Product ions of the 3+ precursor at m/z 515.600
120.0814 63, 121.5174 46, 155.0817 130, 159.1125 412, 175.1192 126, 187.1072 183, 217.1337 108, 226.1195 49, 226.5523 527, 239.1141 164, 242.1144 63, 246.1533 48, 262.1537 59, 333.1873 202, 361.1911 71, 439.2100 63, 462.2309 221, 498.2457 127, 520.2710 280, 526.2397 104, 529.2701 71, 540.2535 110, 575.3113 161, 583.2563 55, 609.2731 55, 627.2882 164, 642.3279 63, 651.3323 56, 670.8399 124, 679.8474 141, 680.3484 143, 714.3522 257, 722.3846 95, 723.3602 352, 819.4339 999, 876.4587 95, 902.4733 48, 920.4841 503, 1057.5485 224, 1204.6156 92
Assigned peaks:
ion	m/z
y1 +R	175.1192
y2 +A	246.1533
y3 +S	333.1873
y4 +E	462.2309
y5 +L	575.3113
y6 +F	722.3846
y7 +P	819.4339
y8 +T	920.4841
y9 +H	1057.5485
y9^2	529.2701
y10 +F	1204.6156
y11^2 +P	651.3323
y12^2 +G	679.8474
y13^2 +S	723.3602
b2 +VS	187.1072
y8-18	902.4733
y9-18^2	520.2710
y11-18^2	642.3279
y12-18^2	670.8399
y13-18^2	714.3522
b3-18	226.1195
a2	159.1125
int. GP	155.0817
int. HT	239.1141
int. SGP	242.1144
int. GPFH	439.2100
Imm-F	120.0814
y12^2 M+1	680.3484
Plausible peptides:
  VSGPFHTPFLESAR (confidence 99%)
PTMs: none
Elemental formula: C71H105N19O20
Explained intensity: 78%
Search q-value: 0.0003
Precursor neutral mass: 1543.778 Da
Stretches of unproven order: none

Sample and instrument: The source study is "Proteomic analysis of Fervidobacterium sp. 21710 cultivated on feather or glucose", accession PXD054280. The study asks which enzymes the thermophilic anaerobic bacterium Fervidobacterium sp. 21710 uses to degrade chicken feather keratin. Cells were grown with feather or glucose as sole carbon source, and both the cellular proteome and the exoproteome were analysed by label-free shotgun proteomics and compared between feather and glucose cultures. Sample conditions: organism: Fervidobacterium sp; strain: DSM 21710; genome: CP126500. Cleaved with trypsin. Acquisition was done on Orbitrap Exploris 480.